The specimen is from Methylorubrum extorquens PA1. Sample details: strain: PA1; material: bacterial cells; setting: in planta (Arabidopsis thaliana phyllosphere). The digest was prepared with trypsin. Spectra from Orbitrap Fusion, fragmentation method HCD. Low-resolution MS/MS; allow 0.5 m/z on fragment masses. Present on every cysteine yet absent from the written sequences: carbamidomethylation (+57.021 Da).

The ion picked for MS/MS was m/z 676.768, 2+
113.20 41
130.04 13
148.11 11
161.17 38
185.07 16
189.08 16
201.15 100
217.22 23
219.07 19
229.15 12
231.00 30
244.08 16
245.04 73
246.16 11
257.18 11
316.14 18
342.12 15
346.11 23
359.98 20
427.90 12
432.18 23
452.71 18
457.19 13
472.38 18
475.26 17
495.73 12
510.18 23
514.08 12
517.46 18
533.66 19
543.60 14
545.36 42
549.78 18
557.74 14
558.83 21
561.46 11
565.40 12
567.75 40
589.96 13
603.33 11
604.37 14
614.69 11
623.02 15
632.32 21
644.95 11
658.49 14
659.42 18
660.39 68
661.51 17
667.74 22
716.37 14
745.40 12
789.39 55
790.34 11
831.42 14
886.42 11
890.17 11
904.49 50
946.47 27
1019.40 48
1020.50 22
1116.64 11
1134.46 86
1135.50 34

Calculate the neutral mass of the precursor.
The expression (m/z − 1.00728) × 2 evaluates to 1351.521 Da.

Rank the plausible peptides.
{"GMSRIDEDDDEA": "confident"}

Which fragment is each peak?
| m/z | ion |
|---|---|
| 201.15 | y2-H2O |
| 1134.46 | b10 |
| 660.39 | b6 |
| 789.39 | b7 |
| 904.49 | b8 |
| 1019.40 | b9 |
| 545.36 | b5 |
| 567.75 | b10²⁺ |
| 161.17 | a2 |
| 1135.50 | b10+i |
| 432.18 | b4 |
| 667.74 | p-H2O²⁺ |
| 1020.50 | b9+i |
| 632.32 | a6 or b11²⁺ |
| 219.07 | y2 |
| 316.14 | y3-H2O |
| 661.51 | b6+i |
| 189.08 | b2 |
| 886.42 | b8-H2O |
| 790.34 | b7+i |

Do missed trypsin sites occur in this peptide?
Missed after R4; count 1.

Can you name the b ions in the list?
b2, b4, b5, b6, b7, b8, b9 and b10.